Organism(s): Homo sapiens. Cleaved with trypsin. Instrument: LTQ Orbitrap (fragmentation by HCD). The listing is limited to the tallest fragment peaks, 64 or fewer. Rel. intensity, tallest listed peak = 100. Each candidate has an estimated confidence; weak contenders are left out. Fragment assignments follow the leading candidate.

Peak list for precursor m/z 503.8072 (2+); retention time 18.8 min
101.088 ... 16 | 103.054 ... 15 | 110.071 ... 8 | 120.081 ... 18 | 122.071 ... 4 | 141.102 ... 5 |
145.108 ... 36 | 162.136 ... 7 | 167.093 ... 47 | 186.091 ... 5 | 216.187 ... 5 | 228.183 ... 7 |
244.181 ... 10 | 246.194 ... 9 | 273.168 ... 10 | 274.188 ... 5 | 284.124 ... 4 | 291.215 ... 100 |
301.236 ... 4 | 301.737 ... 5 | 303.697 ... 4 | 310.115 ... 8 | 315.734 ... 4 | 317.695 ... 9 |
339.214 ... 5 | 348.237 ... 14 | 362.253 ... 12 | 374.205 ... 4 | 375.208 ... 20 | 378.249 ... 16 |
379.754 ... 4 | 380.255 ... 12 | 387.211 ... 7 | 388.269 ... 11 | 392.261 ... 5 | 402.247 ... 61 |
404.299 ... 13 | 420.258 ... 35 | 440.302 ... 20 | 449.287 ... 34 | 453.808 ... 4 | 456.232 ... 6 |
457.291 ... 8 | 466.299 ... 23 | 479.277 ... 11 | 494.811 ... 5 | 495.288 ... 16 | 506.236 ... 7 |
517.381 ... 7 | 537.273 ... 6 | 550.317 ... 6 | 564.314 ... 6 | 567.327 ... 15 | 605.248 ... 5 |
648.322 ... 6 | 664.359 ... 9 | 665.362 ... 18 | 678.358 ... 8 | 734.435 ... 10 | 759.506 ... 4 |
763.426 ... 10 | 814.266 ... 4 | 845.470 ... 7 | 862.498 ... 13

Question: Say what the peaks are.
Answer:
y1 291.215
y2 348.237
y3 479.277
y4 550.317
y5 664.359
y6 763.426
b1 244.181
b3 457.291
y1-NH3 274.188
prec-NH3++ 495.288
whole tag 145.108

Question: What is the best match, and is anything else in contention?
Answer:
1. (+144.10)-VVNAMGK(+144.10), probability 0.90

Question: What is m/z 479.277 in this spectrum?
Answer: Peak at m/z 479.277, assigned y3: the last 3 residues (MGK), charge 1+.